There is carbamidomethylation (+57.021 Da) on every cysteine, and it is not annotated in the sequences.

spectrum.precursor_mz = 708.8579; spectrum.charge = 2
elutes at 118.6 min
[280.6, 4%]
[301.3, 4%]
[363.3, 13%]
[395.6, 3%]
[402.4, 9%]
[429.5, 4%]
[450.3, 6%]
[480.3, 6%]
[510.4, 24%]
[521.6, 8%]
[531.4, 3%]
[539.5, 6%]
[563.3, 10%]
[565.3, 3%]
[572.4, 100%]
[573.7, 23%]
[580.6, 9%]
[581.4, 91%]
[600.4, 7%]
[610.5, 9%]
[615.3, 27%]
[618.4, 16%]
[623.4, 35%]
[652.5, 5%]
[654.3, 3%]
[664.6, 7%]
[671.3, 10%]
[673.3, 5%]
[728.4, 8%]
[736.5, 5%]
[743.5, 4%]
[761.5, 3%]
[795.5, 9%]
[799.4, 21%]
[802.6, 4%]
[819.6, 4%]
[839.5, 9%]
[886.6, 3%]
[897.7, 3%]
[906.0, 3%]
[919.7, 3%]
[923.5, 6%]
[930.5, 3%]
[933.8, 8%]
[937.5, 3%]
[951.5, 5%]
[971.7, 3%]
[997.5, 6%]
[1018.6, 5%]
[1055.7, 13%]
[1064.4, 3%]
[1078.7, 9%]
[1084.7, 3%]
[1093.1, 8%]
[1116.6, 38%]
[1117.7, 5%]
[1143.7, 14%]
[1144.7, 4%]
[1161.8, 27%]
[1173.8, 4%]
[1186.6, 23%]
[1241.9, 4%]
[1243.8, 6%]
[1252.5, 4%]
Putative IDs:
1. [Formyl]-FYYLIASETPGK	90%
Chemical formula: C68H97N13O20
Precursor mass error: +2.8 ppm
Bonds covered: 8 of 11
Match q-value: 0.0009
Source protein: Kallistatin (SERPINA4, P29622)
Residues: 62-73
Organism: Homo sapiens
Precursor neutral mass: 1415.701 Da
Order not shown by the fragments: Y3-L4, P10-K12
Ions assigned: {"301.3": "y3", "402.4": "y4", "531.4": "y5", "600.4": "y6-H2O", "615.3": "b4", "618.4": "y6", "728.4": "b5", "799.4": "b6", "802.6": "y8", "886.6": "b7", "997.5": "b8-H2O", "1078.7": "y10", "1116.6": "b9", "1117.7": "b9 isotope", "1241.9": "y11"}

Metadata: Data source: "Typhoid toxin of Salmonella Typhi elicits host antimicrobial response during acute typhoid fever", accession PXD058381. Taxon: Homo sapiens. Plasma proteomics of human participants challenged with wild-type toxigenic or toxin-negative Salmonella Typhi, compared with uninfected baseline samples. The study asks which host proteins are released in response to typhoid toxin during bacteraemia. Digestion was done with trypsin. Spectra were recorded on LTQ Orbitrap Elite using CID fragmentation. The fragment scans are low resolution (about ±0.5 m/z).